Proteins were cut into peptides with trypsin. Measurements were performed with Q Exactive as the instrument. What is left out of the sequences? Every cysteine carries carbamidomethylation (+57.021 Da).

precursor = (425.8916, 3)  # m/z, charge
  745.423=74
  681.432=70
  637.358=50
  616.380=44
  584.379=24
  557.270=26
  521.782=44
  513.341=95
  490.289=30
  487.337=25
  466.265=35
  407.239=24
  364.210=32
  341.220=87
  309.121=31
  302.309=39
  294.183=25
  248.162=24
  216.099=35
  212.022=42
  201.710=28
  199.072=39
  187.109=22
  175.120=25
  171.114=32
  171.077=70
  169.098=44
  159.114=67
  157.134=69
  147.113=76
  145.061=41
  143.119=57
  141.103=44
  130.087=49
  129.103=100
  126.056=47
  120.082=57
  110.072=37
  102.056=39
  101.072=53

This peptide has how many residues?
Length: 11 residues.

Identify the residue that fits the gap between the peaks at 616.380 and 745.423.
Taking the difference yields 129.043, in agreement with glutamate (E), residue mass 129.043.

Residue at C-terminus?
Lysine (K)

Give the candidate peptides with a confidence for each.
ESQSVEEALRK - very high, 99%

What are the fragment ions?
Imm-Q 101.072, a1 102.056, y1-H2O 129.103, y1-NH3 130.087, y1 147.113, b2-H2O 199.072, y6-H2O²⁺ 364.210, y8²⁺ 466.265, y4 487.337, y9-NH3²⁺ 521.782, y5 616.380, y6 745.423

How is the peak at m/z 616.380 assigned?
m/z 616.380 is identified as y5, representing the last 5 residues (EALRK), charge 1+.